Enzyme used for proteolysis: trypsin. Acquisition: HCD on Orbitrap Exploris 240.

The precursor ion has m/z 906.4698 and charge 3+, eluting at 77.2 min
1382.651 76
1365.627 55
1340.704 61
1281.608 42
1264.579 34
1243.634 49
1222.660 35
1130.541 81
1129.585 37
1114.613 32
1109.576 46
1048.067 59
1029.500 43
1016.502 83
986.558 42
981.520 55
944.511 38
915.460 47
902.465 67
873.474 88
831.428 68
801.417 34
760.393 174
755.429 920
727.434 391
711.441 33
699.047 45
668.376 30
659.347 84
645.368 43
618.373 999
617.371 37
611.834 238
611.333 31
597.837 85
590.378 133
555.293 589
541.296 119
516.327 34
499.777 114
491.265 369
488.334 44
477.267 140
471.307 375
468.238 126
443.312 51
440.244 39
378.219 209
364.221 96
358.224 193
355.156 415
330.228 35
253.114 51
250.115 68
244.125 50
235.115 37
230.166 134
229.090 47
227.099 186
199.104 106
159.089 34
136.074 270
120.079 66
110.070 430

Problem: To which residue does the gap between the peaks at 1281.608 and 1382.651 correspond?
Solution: A gap of 101.043 fits threonine (T), residue mass 101.048.

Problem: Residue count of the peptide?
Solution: Length: 20 residues.

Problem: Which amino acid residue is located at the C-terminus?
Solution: A, alanine.

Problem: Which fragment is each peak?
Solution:
253.114 y2 +YA
1281.608 y10
1382.651 y11 +T
358.224 b1 +(+229.16)-Q
471.307 b2 +L
618.373 b3 +F
755.429 b4 +H
378.219 b4²⁺
981.520 b6 +PE
491.265 b6²⁺
1109.576 b7 +Q
555.293 b7²⁺
1222.660 b8 +L
611.834 b8²⁺
668.376 b9²⁺ +I
1048.067 b14²⁺
1264.579 y10-NH3
1365.627 y11-NH3
330.228 a1
443.312 a2
590.378 a3
727.434 a4
199.104 internal PE-CO
227.099 internal PE
229.090 internal NN
235.115 internal HP
355.156 internal PEQ
468.238 internal PEQL
516.327 internal TGK(+229.16)
645.368 internal TGK(+229.16)E
659.347 internal GK(+229.16)ED
110.070 Imm-H
120.079 Imm-F
136.074 Imm-Y
230.166 cleaved tag

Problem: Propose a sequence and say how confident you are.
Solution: (+229.16)-QLFHPEQLITGK(+229.16)EDAANNYA (prob. 99%)

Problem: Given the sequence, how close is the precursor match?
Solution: Theoretical m/z = 906.4815, thus error = -12.9 ppm.

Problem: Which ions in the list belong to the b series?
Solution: b1, b2, b3, b4, b6, b7, b8, b9 and b14.